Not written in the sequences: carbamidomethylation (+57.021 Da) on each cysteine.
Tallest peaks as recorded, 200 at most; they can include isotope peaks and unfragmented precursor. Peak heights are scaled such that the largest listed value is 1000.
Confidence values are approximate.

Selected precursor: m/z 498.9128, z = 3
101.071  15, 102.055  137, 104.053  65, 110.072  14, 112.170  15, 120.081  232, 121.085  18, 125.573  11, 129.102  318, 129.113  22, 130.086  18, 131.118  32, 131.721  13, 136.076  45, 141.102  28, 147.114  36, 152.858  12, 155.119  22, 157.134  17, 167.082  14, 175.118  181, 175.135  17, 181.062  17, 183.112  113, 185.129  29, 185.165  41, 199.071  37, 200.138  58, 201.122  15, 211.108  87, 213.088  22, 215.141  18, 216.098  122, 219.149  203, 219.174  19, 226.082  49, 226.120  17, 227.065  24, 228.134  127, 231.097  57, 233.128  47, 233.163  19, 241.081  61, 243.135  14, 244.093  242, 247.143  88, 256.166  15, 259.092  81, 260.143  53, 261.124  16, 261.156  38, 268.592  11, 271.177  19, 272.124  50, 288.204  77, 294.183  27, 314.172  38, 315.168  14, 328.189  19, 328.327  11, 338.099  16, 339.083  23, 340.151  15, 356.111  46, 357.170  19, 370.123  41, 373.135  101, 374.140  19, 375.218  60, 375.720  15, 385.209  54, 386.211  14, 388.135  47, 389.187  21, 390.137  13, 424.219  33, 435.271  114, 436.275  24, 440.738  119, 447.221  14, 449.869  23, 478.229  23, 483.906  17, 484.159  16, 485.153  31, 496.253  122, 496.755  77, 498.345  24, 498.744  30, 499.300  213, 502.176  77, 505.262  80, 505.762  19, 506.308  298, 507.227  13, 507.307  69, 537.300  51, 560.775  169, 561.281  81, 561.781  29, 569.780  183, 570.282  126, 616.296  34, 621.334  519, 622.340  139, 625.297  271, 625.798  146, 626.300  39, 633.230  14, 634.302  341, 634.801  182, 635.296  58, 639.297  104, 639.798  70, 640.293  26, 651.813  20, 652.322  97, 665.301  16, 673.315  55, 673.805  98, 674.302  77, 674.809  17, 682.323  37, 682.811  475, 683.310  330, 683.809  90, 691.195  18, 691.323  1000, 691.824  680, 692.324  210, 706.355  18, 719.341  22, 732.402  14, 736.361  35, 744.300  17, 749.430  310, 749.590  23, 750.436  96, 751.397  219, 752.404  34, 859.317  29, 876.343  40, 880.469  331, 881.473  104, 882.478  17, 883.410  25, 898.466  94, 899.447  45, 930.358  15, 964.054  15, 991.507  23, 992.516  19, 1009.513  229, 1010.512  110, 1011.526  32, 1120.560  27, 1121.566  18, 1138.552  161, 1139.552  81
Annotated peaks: 175.118 -> y1+ +R | 288.204 -> y2+ +L | 435.271 -> y3+ +F | 506.308 -> y4+ +A | 621.334 -> y5+ +D | 749.430 -> y6+ +K | 375.218 -> y6++ | 880.469 -> y7+ +M | 440.738 -> y7++ | 1009.513 -> y8+ +E | 505.262 -> y8++ | 1138.552 -> y9+ +E | 569.780 -> y9++ | 634.302 -> y10++ +E | 691.323 -> y11++ +N | 228.134 -> b2+ +IN | 271.177 -> y2-NH3+ | 732.402 -> y6-NH3+ | 991.507 -> y8-H2O+ | 496.253 -> y8-H2O++ | 560.775 -> y9-H2O++ | 625.297 -> y10-H2O++ | 682.323 -> y11-H2O++ | 682.811 -> y11-NH3++ | 211.108 -> b2-NH3+ | 340.151 -> b3-NH3+ | 200.138 -> a2+ | 216.098 -> internal-NE-CO | 226.082 -> internal-NE-H2O | 231.097 -> internal-EE-CO | 241.081 -> internal-EE-H2O | 244.093 -> internal-NE | 259.092 -> internal-EE | 260.143 -> internal-MK | 315.168 -> internal-KDA | 370.123 -> internal-EEE-H2O | 373.135 -> internal-NEE | 388.135 -> internal-EEE | 389.187 -> internal-EMK | 447.221 -> internal-DAFL | 502.176 -> internal-NEEE | 102.055 -> immonium E | 104.053 -> immonium M | 120.081 -> immonium F | 129.113 -> immonium R | 121.085 -> immonium F iso1 | 374.140 -> internal-NEE iso1 | 375.720 -> y6++ iso1 | 436.275 -> y3+ iso1 | 496.755 -> y8-H2O++ iso1 | 505.762 -> y8++ iso1 | 507.307 -> y4+ iso1 | 561.281 -> y9-H2O++ iso1 | 561.781 -> y9-H2O++ iso2 | 570.282 -> y9++ iso1 | 622.340 -> y5+ iso1 | 625.798 -> y10-H2O++ iso1 | 626.300 -> y10-H2O++ iso2 | 634.801 -> y10++ iso1 | 683.310 -> y11-NH3++ iso1 | 683.809 -> y11-NH3++ iso2 | 691.824 -> y11++ iso1 | 692.324 -> y11++ iso2 | 750.436 -> y6+ iso1 | 881.473 -> y7+ iso1 | 882.478 -> y7+ iso2 | 992.516 -> y8-H2O+ iso1 | 1010.512 -> y8+ iso1 | 1139.552 -> y9+ iso1
Candidate sequences:
- INEEEMKDAFLR - 99%
Modified residues: none; Elemental formula: C64H103N17O22S; Calculated mass: 1493.7184 Da; Mass error: -1.2 ppm; Intensity explained: 72%; Bond coverage: 11 of 11; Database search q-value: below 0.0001
Likely interfering peptide: VFVDLYNK (2+, m/z 499.27): 147.114 -> y1+ | 247.143 -> b2+ | 261.156 -> y2+ | 424.219 -> y3+ | 537.300 -> y4+ | 751.397 -> y6+ | 898.466 -> y7+

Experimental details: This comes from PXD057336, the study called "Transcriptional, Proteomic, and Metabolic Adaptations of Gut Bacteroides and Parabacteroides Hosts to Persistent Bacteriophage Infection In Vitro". Proteins were cut into peptides with trypsin. Measured on Orbitrap Exploris 480 (HCD).